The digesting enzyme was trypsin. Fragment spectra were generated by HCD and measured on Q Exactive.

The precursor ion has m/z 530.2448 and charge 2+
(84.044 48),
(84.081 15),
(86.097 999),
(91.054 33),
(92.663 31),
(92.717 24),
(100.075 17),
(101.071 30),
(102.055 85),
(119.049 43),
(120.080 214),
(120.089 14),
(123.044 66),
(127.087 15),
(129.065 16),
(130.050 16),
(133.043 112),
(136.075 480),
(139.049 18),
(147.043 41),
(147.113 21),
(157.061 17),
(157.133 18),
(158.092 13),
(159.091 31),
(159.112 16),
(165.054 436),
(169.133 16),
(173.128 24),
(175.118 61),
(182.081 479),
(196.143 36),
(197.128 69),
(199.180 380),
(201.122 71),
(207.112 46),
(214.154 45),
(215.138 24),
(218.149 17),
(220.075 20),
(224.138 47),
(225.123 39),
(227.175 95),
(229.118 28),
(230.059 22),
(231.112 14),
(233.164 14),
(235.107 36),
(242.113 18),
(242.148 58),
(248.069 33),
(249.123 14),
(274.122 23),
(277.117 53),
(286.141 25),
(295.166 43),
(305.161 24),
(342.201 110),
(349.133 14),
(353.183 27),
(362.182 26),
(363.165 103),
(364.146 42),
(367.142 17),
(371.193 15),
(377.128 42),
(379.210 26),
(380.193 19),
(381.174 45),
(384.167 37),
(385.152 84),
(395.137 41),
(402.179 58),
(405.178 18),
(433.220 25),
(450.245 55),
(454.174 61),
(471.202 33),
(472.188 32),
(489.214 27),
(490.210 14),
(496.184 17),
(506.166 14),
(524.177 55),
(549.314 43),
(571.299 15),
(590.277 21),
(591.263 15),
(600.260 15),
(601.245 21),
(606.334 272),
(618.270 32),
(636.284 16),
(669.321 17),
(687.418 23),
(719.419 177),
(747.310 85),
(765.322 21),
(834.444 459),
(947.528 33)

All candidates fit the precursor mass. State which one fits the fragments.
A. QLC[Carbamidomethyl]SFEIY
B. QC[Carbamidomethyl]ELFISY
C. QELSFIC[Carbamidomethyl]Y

A: QLC[Carbamidomethyl]SFEIY.

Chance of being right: 99%
Assigned peaks: y1 182.081; y2 295.166; b2 242.148; b3 402.179; b4 489.214; b5 636.284; b6 765.322; b2-H2O 224.138; b2-NH3 225.123; b3-H2O 384.167; b3-NH3 385.152; b4-H2O 471.202; b4-NH3 472.188; b5-H2O 618.270; b6-H2O 747.310; a1 101.071; a2 214.154; internal-SF-CO 207.112; internal-C[Carbamidomethyl]S-CO 220.075; internal-C[Carbamidomethyl]S-H2O 230.059; internal-SF 235.107; internal-C[Carbamidomethyl]S 248.069; internal-FE-CO 249.123; internal-LC[Carbamidomethyl] 274.122; internal-FE 277.117; internal-C[Carbamidomethyl]SF-H2O 377.128; internal-C[Carbamidomethyl]SF 395.137; internal-C[Carbamidomethyl]SFE 524.177; imm(E-H2O) 84.044; imm(L/I) 86.097; imm(E) 102.055; imm(F) 120.080; imm(C(cam)) 133.043; imm(Y) 136.075